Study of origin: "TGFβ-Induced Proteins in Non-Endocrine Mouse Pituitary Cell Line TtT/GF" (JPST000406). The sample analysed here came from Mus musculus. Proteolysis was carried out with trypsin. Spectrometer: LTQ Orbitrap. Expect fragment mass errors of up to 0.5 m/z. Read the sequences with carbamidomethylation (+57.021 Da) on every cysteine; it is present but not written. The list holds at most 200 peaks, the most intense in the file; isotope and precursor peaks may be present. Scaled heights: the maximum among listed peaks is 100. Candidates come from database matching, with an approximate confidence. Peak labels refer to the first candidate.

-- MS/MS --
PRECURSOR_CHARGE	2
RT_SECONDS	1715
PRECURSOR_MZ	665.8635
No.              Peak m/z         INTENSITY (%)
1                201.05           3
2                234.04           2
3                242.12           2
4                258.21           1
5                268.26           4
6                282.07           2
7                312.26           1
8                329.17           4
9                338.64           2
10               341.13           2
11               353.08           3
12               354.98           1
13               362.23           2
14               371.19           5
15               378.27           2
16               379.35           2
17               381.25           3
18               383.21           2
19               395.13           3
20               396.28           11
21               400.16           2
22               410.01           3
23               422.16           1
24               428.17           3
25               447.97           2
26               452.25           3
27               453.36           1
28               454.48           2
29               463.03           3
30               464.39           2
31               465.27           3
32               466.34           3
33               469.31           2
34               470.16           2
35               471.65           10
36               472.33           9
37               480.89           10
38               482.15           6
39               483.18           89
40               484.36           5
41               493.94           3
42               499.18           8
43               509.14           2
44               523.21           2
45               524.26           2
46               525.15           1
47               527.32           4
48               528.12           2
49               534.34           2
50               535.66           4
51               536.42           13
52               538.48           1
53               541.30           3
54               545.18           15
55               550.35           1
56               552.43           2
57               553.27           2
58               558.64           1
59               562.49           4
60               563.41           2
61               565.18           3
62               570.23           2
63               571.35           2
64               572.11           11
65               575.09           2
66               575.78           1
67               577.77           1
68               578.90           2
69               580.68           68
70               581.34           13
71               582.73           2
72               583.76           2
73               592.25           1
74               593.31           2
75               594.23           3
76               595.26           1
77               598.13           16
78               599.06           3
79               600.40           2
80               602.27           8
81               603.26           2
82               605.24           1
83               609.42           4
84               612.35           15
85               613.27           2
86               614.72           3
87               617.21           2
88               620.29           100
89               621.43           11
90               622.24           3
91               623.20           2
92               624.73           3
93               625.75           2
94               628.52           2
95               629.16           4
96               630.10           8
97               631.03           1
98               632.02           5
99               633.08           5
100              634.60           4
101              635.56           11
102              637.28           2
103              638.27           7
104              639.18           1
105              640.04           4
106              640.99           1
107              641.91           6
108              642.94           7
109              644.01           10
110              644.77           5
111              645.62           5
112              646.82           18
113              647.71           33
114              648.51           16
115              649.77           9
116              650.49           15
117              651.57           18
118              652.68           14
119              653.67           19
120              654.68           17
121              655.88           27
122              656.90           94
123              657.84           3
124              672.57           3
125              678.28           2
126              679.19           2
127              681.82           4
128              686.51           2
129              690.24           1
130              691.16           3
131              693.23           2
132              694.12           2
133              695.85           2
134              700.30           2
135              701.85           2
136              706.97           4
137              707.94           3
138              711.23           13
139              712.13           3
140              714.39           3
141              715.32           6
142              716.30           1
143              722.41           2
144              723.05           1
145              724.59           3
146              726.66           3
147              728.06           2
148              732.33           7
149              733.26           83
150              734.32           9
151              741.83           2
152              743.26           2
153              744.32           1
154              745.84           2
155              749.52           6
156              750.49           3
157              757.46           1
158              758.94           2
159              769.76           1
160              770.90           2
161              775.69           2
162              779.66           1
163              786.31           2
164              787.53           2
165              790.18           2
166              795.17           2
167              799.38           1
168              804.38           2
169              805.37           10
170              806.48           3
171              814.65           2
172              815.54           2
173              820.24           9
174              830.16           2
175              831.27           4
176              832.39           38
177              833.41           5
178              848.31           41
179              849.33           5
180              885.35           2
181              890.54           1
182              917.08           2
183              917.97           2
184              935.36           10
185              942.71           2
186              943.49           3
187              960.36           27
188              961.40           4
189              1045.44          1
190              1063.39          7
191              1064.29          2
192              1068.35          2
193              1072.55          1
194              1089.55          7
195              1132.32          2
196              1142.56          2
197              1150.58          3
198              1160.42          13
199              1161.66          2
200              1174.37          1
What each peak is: 396.28 (y3+ +QSR[Label:13C(6)]) | 483.18 (y4+ +S) | 620.29 (y5+ +H) | 733.26 (y6+ +L) | 832.39 (y7+ +V) | 960.36 (y8+ +Q) | 480.89 (y8++) | 545.18 (y9++ +E) | 1160.42 (y10+ +A) | 580.68 (y10++) | 371.19 (b4+) | 499.18 (b5+ +Q) | 598.13 (b6+ +V) | 711.23 (b7+ +L) | 848.31 (b8+ +H) | 935.36 (b9+ +S) | 1063.39 (b10+ +Q) | 1150.58 (b11+ +S) | 602.27 (y5-H2O+) | 715.32 (y6-H2O+) | 471.65 (y8-H2O++) | 353.08 (b4-H2O+) | 482.15 (b5-NH3+) | 831.27 (b8-NH3+) | 570.23 (a6+) | 656.90 (precursor-H2O++) | 484.36 (y4+ isotope) | 599.06 (b6+ isotope) | 603.26 (y5-H2O+ isotope) | 621.43 (y5+ isotope) | 712.13 (b7+ isotope) | 716.30 (y6-H2O+ isotope) | 734.32 (y6+ isotope) | 833.41 (y7+ isotope) | 849.33 (b8+ isotope) | 961.40 (y8+ isotope) | 1064.29 (b10+ isotope)
What it could be:
1. AVAEQVLHSQSR[Label:13C(6)], probability 99%
Mods: a heavy SILAC label on R12
Mass error: +2.1 ppm
Share of listed intensity explained: 54%
Cleavages seen: 10 of 11
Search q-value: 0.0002
Protein match: OTU domain-containing protein 4 (Otud4, B2RRE7)
Protein positions: 49-60
Neutral mass: 1329.712 Da